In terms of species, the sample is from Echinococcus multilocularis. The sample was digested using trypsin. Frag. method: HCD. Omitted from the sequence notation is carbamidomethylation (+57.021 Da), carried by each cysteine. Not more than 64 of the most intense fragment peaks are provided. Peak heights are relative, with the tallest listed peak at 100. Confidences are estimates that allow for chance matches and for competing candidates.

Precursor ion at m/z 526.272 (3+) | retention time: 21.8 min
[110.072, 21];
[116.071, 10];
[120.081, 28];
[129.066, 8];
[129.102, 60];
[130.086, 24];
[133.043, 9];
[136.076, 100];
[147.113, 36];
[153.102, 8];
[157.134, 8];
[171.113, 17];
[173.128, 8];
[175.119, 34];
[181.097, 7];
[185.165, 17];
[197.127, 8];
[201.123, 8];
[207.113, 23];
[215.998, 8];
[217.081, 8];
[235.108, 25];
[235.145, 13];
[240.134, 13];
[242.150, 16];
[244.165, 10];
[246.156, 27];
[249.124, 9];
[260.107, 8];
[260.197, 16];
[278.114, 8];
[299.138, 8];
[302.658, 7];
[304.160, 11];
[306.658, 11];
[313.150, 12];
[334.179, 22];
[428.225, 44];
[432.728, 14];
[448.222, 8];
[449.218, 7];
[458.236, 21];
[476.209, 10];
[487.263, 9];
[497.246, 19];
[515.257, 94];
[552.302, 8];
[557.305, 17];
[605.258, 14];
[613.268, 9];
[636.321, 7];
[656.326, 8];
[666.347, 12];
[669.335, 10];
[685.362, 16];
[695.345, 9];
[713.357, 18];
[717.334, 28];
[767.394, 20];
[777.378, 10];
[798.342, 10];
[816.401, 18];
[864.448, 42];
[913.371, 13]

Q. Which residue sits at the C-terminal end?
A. The residue is lysine (K).

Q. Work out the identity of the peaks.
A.
ion	m/z
y1	147.113
y2	260.197
y4	552.302
y5	666.347
y6	767.394
y7	864.448
y7 2+	432.728
b4	428.225
b5	515.257
b6 2+	306.658
b7	713.357
y1-H2O	129.102
y1-NH3	130.086
b5-H2O	497.246
b5-H2O 2+	249.124
b7-H2O	695.345
a5	487.263
a7	685.362
internal NY	278.114
internal PTN	313.150
internal RVDS	458.236
internal PTNYE	605.258
Y immonium	136.076

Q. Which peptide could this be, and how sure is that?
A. GRVDSPTPTNYELK
Certainty: 0.99

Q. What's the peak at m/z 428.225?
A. At m/z 428.225: b4, corresponding to the first 4 residues (GRVD), charge 1+.

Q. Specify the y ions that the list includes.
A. y1, y2, y4, y5, y6 and y7.

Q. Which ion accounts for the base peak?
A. m/z 136.076 is identified as Y immonium, representing the immonium ion of tyrosine.

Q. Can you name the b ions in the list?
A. b4, b5, b6 and b7.